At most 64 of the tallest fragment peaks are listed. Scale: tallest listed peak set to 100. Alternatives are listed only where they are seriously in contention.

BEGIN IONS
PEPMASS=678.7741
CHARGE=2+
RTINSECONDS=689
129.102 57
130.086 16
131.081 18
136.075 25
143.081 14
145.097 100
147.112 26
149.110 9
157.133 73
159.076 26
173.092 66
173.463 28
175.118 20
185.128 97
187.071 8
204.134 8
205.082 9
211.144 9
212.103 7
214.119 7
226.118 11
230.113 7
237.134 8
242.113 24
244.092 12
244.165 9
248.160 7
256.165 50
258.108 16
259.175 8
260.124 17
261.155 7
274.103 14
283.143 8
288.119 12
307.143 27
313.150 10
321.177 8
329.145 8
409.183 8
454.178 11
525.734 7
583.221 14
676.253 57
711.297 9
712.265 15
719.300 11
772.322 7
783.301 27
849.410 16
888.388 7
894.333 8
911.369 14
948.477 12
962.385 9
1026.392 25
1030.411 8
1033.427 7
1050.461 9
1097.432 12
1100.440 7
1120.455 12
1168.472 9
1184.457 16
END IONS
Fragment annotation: 147.112 is y1, 307.143 is y2, 454.178 is y3, 583.221 is y4, 712.265 is y5, 783.301 is y6, 1026.392 is y8, 1097.432 is y9, 1184.457 is y10, 173.092 is b2, 260.124 is b3, 129.102 is y1-H2O, 130.086 is y1-NH3, 719.300 is y6-CH4SO, 894.333 is y7-NH3, 962.385 is y8-CH4SO, 1033.427 is y9-CH4SO, 1120.455 is y10-CH4SO, 242.113 is b3-H2O, 313.150 is b4-H2O, 145.097 is a2, 212.103 is ASA-H2O internal, 230.113 is ASA internal, 274.103 is SAD internal, 329.145 is QAE internal
Top candidate: TASADQAEEM(ox)C(cam)K, probability 99%
Mods: oxidation on M10 and carbamidomethylation on C11 | Chemical formula: C51H85N15O24S2 | Calculated mass: 1355.5333 Da | Precursor error: +0.2 ppm | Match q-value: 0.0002 | Measured neutral mass: 1355.534 Da

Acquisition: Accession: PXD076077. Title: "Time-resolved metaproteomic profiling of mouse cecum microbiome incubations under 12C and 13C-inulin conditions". Cleavage enzyme: trypsin. Fragmentation by HCD; spectra measured on Orbitrap Fusion.